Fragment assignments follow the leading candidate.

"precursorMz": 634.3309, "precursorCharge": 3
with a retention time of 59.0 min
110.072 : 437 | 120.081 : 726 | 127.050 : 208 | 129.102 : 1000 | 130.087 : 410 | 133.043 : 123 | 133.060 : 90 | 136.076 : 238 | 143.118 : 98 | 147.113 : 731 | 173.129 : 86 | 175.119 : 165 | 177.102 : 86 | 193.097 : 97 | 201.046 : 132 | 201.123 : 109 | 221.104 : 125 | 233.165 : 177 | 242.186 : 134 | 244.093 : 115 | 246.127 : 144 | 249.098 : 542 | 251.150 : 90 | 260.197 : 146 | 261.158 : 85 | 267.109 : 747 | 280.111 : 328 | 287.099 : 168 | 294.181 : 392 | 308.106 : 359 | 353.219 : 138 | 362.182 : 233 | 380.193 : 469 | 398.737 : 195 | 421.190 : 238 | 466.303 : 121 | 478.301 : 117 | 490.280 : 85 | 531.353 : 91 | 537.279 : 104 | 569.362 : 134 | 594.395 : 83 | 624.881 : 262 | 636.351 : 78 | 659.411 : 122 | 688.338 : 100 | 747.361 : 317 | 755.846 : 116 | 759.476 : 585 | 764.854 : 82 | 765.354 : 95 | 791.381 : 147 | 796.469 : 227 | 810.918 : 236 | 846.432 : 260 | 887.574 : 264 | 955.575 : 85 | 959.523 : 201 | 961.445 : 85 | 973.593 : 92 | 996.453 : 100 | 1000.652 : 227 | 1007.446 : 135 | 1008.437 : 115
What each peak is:
| m/z | ion |
|---|---|
| 147.113 | y(1) |
| 260.197 | y(2) |
| 531.353 | y(5) |
| 659.411 | y(6) |
| 796.469 | y(7) |
| 398.737 | y(7)^2 |
| 287.099 | b(2) |
| 764.854 | b(13)^2 |
| 129.102 | y(1)-H2O |
| 130.087 | y(1)-NH3 |
| 242.186 | y(2)-H2O |
| 421.190 | b(7)-H2O^2 |
| 755.846 | b(13)-H2O^2 |
| 110.072 | imm H |
| 120.081 | imm F |
| 765.354 | b(13)^2 13C |
Peptide call: (cam)-NDTKEDVFVHQSAIIK
Certainty: 35%
Precursor neutral mass: 1899.971 Da

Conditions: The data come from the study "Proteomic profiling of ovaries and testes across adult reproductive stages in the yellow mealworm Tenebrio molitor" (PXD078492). Organism: Tenebrio molitor. Experimental condition: material: ovary; time: 1 days post-eclosion. Proteins were digested with trypsin. Spectra were acquired by HCD fragmentation; the instrument was Q Exactive HF.